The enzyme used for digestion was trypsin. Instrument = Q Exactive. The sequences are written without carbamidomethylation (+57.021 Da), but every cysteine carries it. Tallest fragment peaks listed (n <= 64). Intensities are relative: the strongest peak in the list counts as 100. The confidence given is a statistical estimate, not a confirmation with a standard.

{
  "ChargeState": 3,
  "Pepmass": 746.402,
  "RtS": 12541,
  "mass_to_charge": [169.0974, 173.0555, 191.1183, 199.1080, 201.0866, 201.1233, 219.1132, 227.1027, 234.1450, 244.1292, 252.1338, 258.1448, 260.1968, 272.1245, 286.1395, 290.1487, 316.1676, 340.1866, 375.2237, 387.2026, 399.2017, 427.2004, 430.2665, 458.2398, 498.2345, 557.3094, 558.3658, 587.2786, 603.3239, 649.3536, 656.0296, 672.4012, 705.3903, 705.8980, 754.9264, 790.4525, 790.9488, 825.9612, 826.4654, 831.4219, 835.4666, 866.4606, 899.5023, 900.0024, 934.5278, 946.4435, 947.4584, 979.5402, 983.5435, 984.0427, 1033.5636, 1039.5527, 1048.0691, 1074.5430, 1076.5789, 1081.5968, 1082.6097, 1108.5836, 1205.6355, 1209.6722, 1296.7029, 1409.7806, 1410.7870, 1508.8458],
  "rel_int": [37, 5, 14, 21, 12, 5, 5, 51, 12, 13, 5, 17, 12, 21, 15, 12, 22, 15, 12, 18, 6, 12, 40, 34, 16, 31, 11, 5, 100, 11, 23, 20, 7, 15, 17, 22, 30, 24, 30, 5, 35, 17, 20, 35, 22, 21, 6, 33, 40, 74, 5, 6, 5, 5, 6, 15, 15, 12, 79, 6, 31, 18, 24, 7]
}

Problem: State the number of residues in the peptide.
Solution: The peptide has 21 residues.

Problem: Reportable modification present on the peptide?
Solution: No, none.

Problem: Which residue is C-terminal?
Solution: Lysine, K.

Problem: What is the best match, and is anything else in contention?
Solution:
  AAEPAFAAVLSQFVYNKPVSK 0.99

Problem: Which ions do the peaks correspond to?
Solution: 234.1450 y2; 430.2665 y4; 558.3658 y5; 672.4012 y6; 835.4666 y7; 934.5278 y8; 1081.5968 y9; 1209.6722 y10; 1296.7029 y11; 1409.7806 y12; 705.3903 y12 2+; 1508.8458 y13; 754.9264 y13 2+; 790.4525 y14 2+; 825.9612 y15 2+; 899.5023 y16 2+; 983.5435 y18 2+; 656.0296 y18 3+; 1048.0691 y19 2+; 272.1245 b3; 587.2786 b6; 1039.5527 y19-NH3 2+; 244.1292 a3; 290.1487 internal AFA; 316.1676 internal PAF; 387.2026 internal PAFA; 458.2398 internal PAFAA; 557.3094 internal PAFAAV; 790.9488 y14 2+ M+1; 826.4654 y15 2+ M+1; 900.0024 y16 2+ M+1; 984.0427 y18 2+ M+1; 1082.6097 y9 M+1; 1410.7870 y12 M+1
Further peaks fit a co-eluting peptide: DGIPEISQYLDKL/2 at m/z 745.89, with 173.0555 b2; 260.1968 y2; 286.1395 b3; 375.2237 y3; 866.4606 y7; 979.5402 y8; 1108.5836 y9; 1205.6355 y10